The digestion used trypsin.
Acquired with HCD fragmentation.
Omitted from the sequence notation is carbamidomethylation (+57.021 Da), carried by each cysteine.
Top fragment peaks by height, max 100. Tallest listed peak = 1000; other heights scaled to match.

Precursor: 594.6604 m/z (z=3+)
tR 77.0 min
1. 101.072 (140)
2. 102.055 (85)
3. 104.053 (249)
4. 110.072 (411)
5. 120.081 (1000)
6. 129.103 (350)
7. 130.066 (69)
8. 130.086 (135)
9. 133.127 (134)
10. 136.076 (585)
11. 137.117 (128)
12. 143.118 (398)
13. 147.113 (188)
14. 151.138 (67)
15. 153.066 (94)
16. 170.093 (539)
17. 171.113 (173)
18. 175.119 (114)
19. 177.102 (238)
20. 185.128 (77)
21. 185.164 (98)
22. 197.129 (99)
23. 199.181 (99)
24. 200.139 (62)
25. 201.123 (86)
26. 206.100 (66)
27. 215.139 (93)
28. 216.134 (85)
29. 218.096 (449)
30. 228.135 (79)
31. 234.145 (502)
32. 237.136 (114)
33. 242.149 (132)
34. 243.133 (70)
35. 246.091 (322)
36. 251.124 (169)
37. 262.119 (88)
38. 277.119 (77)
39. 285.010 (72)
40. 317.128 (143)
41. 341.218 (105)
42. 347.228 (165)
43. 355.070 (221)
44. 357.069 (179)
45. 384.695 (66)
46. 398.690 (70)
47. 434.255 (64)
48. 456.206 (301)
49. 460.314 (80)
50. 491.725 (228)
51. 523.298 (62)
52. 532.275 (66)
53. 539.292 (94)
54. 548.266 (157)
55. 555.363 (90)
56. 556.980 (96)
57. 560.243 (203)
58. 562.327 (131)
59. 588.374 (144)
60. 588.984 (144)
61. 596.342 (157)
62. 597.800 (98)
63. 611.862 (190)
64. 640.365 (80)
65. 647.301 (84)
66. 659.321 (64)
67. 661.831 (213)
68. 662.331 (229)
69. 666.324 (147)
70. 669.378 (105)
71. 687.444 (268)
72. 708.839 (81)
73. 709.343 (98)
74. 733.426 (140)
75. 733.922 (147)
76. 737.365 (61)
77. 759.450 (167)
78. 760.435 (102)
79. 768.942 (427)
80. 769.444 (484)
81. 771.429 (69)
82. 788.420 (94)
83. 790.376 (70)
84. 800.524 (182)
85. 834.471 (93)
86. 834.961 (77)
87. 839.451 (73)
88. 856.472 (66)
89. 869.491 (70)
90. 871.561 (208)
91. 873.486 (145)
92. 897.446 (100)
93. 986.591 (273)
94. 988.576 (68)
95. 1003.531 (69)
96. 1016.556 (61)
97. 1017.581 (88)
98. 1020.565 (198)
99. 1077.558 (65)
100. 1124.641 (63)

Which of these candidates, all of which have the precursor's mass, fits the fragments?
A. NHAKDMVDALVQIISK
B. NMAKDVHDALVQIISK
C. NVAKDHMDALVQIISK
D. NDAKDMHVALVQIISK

NMAKDVHDALVQIISK, choice B. The counts of b and y ions that match are 16 for A, 24 for B, 16 for C and 14 for D.

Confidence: 0.99
Matched peaks:
- 147.113: y1 +K
- 234.145: y2 +S
- 347.228: y3 +I
- 460.314: y4 +I
- 588.374: y5 +Q
- 687.444: y6 +V
- 800.524: y7 +L
- 871.561: y8 +A
- 986.591: y9 +D
- 562.327: y10²⁺ +H
- 611.862: y11²⁺ +V
- 669.378: y12²⁺ +D
- 733.426: y13²⁺ +K
- 768.942: y14²⁺ +A
- 834.471: y15²⁺ +M
- 246.091: b2 +NM
- 317.128: b3 +A
- 659.321: b6 +KDV
- 398.690: b7²⁺ +H
- 456.206: b8²⁺ +D
- 491.725: b9²⁺ +A
- 548.266: b10²⁺ +L
- 597.800: b11²⁺ +V
- 661.831: b12²⁺ +Q
- 129.103: y1-H2O
- 130.086: y1-NH3
- 216.134: y2-H2O
- 760.435: y14-NH3²⁺
- 218.096: a2
- 588.984: precursor-NH3³⁺
- 341.218: int LVQ
- 101.072: imm. Q
- 104.053: imm. M
- 110.072: imm. H
- 662.331: b12²⁺ M+1
- 733.922: y13²⁺ M+1
- 769.444: y14²⁺ M+1